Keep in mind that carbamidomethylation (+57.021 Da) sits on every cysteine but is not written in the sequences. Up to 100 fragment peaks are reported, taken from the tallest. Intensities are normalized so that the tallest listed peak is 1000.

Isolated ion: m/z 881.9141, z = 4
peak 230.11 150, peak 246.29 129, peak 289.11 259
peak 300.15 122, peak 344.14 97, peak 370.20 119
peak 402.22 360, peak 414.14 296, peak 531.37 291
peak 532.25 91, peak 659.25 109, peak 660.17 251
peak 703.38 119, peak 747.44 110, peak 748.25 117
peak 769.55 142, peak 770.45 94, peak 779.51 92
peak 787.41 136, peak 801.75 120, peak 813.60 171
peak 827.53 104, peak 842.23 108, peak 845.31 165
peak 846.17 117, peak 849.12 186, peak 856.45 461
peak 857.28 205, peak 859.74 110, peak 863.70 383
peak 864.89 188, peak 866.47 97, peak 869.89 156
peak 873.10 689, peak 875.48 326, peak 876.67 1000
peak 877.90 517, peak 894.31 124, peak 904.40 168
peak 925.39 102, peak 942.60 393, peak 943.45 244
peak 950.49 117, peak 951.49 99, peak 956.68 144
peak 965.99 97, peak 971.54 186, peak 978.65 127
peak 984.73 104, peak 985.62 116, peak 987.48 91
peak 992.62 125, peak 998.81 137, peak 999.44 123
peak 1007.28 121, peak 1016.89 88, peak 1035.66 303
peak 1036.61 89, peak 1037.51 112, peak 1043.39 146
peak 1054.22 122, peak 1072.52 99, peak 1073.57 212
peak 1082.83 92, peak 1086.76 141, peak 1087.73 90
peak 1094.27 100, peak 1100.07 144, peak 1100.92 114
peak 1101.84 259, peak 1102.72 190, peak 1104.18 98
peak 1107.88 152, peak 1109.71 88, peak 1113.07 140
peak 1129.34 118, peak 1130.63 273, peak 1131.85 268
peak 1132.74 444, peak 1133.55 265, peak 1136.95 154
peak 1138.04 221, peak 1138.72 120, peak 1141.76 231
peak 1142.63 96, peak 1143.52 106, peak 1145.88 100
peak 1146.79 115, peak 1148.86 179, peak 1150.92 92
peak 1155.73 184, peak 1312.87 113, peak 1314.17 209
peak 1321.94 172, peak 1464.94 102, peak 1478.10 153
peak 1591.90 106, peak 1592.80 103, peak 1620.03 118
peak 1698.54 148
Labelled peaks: 246.29 y(2)+; 659.25 y(6)+; 950.49 y(17)++; 1007.28 y(18)++; 1138.04 y(20)++; 230.11 z(2)+; 344.14 z(3)+; 827.53 z(8)+; 1043.39 z(10)+; 1072.52 z(19)++; 856.45 b(21)+++; 289.11 c(2)+; 402.22 c(3)+; 531.37 c(4)+; 660.17 c(5)+; 904.40 c(7)+; 1035.66 c(17)++; 1100.07 c(18)++; 1591.90 c(27)++; 1132.74 c(29)+++; 942.60 z(9)+ or z(17)++
Top hit: DRLEEDESFEDFLTPQTEFHTDAIADLNVK, probability 0.99
Elemental formula: C154H230N38O57
Mass error: +0.2 ppm
Matched intensity: 25%
Bond coverage: 18 of 29
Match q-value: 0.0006
Protein's organism: Saccharomyces cerevisiae
Measured neutral mass: 3523.627 Da
Order not fixed by the main ion series: D1-R2, D6-E7, S8-E10, T14-T17, F19-H20, A23-I24, A25-L27

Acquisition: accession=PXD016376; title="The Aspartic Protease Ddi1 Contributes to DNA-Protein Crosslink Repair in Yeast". The sample originates from Saccharomyces cerevisiae. The protease here was trypsin. The mass spectrometer used was Orbitrap Fusion, with EThcD as the fragmentation method. Fragment tolerance: 0.5 m/z.